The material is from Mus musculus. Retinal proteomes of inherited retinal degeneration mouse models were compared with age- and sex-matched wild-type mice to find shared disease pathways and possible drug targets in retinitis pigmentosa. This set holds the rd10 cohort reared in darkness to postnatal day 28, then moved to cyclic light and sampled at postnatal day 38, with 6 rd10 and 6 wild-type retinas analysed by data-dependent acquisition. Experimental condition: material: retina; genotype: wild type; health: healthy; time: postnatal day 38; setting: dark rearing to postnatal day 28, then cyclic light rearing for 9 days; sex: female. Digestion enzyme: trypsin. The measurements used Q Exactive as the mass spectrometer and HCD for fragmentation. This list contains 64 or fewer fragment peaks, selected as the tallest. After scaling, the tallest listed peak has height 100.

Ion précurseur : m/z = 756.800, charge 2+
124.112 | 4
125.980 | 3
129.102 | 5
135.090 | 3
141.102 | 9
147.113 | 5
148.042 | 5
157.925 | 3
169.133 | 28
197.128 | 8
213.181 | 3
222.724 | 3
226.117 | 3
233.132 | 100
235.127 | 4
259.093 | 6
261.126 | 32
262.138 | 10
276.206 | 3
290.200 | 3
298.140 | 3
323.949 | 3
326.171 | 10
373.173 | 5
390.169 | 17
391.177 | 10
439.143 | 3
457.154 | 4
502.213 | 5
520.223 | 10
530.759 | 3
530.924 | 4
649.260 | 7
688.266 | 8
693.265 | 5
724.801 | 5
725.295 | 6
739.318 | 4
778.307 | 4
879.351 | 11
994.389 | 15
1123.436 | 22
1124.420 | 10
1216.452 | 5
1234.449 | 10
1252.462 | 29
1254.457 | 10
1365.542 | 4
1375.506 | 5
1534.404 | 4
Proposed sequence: M[Oxidation]IEEDTEEEEDK
Confidence: 0.99
Monoisotopic mass: 1511.5821 Da; Share of listed intensity explained: 67%; Neutral mass: 1511.585 Da; Order not shown by the fragments: none
Interpreted peaks: 147.11 y1 +K, 262.14 y2 +D, 391.18 y3 +E, 520.22 y4 +E, 649.26 y5 +E, 778.31 y6 +E, 879.35 y7 +T, 994.39 y8 +D, 1123.44 y9 +E, 1252.46 y10 +E, 1365.54 y11 +I, 261.13 b2 +M[Oxidation]I, 390.17 b3 +E, 129.10 y1-H2O, 373.17 y3-H2O, 502.21 y4-H2O, 1234.45 y10-H2O, 197.13 b2-CH4SO, 326.17 b3-CH4SO, 233.13 a2, 259.09 internal EE